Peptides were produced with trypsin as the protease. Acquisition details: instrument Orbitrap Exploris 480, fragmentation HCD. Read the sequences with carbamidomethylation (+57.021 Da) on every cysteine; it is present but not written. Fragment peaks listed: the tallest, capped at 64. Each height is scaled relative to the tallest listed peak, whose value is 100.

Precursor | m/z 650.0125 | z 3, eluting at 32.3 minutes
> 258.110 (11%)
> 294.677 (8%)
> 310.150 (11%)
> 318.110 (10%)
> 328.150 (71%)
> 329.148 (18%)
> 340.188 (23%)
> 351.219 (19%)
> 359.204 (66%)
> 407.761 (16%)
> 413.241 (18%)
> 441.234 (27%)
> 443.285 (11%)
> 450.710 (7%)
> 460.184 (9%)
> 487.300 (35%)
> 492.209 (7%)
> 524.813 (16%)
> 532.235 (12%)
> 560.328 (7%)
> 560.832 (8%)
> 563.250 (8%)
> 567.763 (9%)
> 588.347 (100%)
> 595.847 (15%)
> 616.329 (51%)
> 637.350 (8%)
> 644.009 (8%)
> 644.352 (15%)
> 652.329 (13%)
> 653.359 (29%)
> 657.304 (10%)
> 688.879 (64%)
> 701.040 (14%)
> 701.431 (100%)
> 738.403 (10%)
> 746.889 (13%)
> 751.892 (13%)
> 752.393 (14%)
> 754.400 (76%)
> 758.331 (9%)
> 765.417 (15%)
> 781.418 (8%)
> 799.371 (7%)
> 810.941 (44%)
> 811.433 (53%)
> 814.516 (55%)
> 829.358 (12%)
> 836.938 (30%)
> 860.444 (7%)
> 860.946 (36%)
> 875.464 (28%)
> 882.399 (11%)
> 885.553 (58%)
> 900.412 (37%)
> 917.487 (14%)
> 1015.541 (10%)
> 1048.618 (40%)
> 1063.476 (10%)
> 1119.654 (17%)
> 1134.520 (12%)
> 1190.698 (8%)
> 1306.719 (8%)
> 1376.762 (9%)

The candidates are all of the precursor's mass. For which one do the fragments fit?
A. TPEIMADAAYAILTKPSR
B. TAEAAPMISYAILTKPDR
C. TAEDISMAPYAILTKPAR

TPEIMADAAYAILTKPSR, choice A. Ion matches (b and y): 28 for A, 2 for B and 0 for C.

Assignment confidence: almost certain, 99%
Annotation:
- internal ADA, 258.110
- y5^2, 294.677
- internal MAD, 318.110
- b3, 328.150
- internal ADAA, 329.148
- internal PEI, 340.188
- y6^2, 351.219
- y3, 359.204
- y7^2, 407.761
- a4, 413.241
- b4, 441.234
- y8^2, 443.285
- y4, 487.300
- y9^2, 524.813
- y10^2, 560.328
- y10^2 isotope, 560.832
- y5, 588.347
- y11^2, 595.847
- y17^3, 616.329
- precursor-H2O^3, 644.009
- y12-H2O^2, 644.352
- y12^2, 653.359
- y13^2, 688.879
- y6, 701.431
- y14^2, 754.400
- b7, 758.331
- y15^2, 810.941
- y7, 814.516
- y16^2, 875.464
- b9-H2O, 882.399
- y8, 885.553
- b9, 900.412
- y9, 1048.618
- b10, 1063.476
- y10, 1119.654
- b11, 1134.520
- y11, 1190.698
- y13, 1376.762